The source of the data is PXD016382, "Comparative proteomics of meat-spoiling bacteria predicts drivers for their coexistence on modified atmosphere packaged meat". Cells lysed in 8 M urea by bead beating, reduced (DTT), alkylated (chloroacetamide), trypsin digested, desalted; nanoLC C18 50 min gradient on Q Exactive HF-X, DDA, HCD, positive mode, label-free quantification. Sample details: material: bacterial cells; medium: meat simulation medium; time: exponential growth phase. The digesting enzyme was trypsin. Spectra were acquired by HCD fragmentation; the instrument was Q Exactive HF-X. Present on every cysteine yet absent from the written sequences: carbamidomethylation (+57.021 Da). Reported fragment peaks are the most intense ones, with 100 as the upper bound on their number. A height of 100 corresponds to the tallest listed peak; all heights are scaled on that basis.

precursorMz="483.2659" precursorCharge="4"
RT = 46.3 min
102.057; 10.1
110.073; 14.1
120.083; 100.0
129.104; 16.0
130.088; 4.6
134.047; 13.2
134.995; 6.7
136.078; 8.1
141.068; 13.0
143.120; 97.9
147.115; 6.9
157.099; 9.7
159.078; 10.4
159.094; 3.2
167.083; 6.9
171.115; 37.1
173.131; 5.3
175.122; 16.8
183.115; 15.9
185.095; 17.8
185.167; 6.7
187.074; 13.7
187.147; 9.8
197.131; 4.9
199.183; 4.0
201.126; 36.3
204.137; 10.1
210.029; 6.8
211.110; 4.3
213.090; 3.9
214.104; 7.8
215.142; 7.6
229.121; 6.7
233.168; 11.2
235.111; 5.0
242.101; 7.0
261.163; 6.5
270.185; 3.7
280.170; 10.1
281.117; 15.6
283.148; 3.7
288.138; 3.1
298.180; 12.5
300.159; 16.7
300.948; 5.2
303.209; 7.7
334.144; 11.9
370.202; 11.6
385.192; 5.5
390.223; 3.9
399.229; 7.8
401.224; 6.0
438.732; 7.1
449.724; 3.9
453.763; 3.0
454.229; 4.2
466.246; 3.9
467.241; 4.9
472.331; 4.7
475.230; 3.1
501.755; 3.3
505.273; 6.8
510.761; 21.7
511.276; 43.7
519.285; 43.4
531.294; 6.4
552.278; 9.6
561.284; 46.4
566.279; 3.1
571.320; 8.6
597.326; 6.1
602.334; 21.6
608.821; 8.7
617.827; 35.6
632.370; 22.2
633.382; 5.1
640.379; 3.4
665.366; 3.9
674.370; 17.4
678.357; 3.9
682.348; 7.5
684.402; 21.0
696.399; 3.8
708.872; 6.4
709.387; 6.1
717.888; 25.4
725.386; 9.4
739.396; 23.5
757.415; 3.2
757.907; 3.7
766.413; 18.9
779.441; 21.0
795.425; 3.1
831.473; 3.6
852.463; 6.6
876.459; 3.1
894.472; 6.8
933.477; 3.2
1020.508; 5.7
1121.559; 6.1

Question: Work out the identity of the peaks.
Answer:
E immonium: 102.057
H immonium: 110.073
a2: 143.120
internal-PS-CO: 157.099
internal-PS-H2O: 167.083
b2: 171.115
internal-SI-CO: 173.131
y1: 175.122
internal-SI-H2O: 183.115
internal-PS: 185.095
internal-LT-CO: 187.147
internal-VP: 197.131
internal-SI: 201.126
internal-EV-H2O: 211.110
internal-LT: 215.142
internal-EV: 229.121
internal-PSI-H2O: 280.170
internal-PSI: 298.180
b3: 300.159
y6^2: 370.202
b4: 399.229
y7^2: 438.732
y8^2: 467.241
y9-H2O^2: 501.755
b15^3: 505.273
y9^2: 510.761
y14^3: 511.276
y4: 531.294
y10-H2O^2: 552.278
y10^2: 561.284
y5: 602.334
y11-H2O^2: 608.821
y11^2: 617.827
y12-H2O^2: 665.366
y12^2: 674.370
b7: 696.399
y13^2: 717.888
y6: 739.396
y14-NH3^2: 757.907
y14^2: 766.413
y7: 876.459
y8: 933.477
y9: 1020.508
y10: 1121.559

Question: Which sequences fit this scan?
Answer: GLEVPSILTSGHHANIER - high

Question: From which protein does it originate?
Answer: tRNA (guanine-N(1)-)-methyltransferase (trmD, A0A1D2LVN2, Brochothrix thermosphacta), residues 188 to 205.

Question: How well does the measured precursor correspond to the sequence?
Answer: The expected m/z is 483.2590, making the error +14.3 ppm.